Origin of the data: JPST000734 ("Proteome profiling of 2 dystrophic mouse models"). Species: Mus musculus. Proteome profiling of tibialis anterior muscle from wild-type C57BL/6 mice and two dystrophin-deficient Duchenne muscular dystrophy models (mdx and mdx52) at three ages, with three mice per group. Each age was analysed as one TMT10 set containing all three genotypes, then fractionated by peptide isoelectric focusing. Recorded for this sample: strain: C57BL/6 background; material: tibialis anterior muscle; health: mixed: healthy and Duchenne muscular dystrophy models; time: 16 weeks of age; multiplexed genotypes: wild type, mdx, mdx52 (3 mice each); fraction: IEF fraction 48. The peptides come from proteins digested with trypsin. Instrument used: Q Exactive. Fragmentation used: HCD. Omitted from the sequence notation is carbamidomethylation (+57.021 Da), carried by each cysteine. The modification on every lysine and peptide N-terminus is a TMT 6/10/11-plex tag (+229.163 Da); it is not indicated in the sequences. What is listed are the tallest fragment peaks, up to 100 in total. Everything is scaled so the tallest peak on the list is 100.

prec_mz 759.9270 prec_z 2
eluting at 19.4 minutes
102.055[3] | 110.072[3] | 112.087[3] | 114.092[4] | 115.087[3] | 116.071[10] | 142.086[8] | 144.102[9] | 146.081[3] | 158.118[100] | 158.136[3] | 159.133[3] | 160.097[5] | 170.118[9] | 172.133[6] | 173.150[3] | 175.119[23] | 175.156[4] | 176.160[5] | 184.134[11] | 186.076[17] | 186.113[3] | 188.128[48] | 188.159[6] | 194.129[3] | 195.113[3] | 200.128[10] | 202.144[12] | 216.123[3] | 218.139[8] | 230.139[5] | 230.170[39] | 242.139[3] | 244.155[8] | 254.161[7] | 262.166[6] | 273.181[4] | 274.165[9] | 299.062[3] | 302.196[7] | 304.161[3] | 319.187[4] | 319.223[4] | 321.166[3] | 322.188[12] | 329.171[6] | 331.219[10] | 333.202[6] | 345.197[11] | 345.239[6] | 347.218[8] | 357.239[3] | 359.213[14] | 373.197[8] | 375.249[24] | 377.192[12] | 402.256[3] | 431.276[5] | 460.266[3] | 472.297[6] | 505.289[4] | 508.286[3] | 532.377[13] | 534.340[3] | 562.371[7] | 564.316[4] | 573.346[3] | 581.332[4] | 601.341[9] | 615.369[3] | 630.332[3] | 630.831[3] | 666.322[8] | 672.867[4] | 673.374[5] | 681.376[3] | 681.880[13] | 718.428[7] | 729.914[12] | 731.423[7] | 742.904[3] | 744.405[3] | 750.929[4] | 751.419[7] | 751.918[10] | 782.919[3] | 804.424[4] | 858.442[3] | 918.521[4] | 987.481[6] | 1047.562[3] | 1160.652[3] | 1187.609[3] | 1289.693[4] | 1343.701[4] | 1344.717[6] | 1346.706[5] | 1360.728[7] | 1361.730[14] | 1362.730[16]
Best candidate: ELEEQEKR
Conf.: 0.90
Chemical formula: C59[13C]8H113N15[15N]2O22
Monoisotopic mass: 1517.8455 Da
Error: -4.0 ppm
Share of listed intensity explained: 21%
Bond coverage: 6 of 7
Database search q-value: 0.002
Protein match: Ubiquitin carboxyl-terminal hydrolase 47 (Usp47, Q8BY87)
Residues: 591-598
Neutral mass: 1517.839 Da
Stretches of unproven order: E4-Q5
Fragment matches: imm. E (102.055); imm. R-NH3 (112.087); y1+ (175.119); whole tag (230.170); a1+ (331.219); b1+ (359.213); b2+ (472.297); y2+ (532.377); a3+ (573.346); b3+ (601.341); parent-H2O++ (750.929); parent-NH3++ (751.419); parent-NH3++ 13C (751.918); b5+ (858.442); y5+ (918.521); b6+ (987.481); y6+ (1047.562); y7+ (1160.652)